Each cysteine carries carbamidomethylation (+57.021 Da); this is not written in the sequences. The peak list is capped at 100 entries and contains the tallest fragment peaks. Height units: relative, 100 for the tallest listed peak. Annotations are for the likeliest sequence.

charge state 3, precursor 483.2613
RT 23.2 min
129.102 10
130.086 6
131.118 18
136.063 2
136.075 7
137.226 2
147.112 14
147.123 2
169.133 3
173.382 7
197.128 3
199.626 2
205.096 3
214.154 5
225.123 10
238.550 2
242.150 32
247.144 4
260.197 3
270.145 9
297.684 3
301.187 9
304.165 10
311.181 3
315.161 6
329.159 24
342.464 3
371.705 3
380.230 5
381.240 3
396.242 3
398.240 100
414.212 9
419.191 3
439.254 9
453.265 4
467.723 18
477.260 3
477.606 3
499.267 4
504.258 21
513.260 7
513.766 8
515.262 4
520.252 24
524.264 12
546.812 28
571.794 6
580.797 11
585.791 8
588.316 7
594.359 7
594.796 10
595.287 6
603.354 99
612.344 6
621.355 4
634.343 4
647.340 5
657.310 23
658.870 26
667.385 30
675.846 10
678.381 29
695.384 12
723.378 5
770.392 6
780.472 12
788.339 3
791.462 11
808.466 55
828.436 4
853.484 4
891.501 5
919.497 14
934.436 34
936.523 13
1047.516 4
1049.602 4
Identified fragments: 129.102 (y1-H2O) | 130.086 (y1-NH3) | 136.075 (imm. Y) | 147.112 (y1) | 260.197 (y2) | 311.181 (y5++) | 329.159 (b5++) | 396.242 (y7++) | 414.212 (b7++) | 419.191 (internal GPTY) | 477.260 (p-H2O+++) | 504.258 (b9-H2O++) | 513.260 (b9++) | 513.766 (b9++ isotope) | 520.252 (b4) | 585.791 (b10-H2O++) | 594.796 (b10++) | 603.354 (y5-H2O) | 621.355 (y5) | 657.310 (b5) | 678.381 (y6) | 770.392 (b6) | 791.462 (y7)
Top hit: RSFEHLGPTYIK
Certainty: very high
Also possible: -
Monoisotopic mass: 1446.7619 Da
Precursor error: +0.1 ppm
Bond coverage: 7 of 11
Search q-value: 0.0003
From protein: ABC1 atypical kinase-like domain-containing protein (ubiB1, A0A0D8FSK2)
Protein positions: 106-117
Observed mass: 1446.762 Da
Stretches of unproven order: R1-E4, P8-T9
Probable second peptide in the scan: LQLGRPSTPVPPGK/3 at m/z 482.95, with 242.150 (b2) | 301.187 (y3) | 398.240 (y4) | 594.359 (y6) | 853.484 (b8) | 1049.602 (b10)

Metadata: The sample material stems from Ferrimicrobium acidiphilum DSM 19497. Enzyme used for proteolysis: trypsin. Spectra from Orbitrap Fusion, fragmentation method HCD.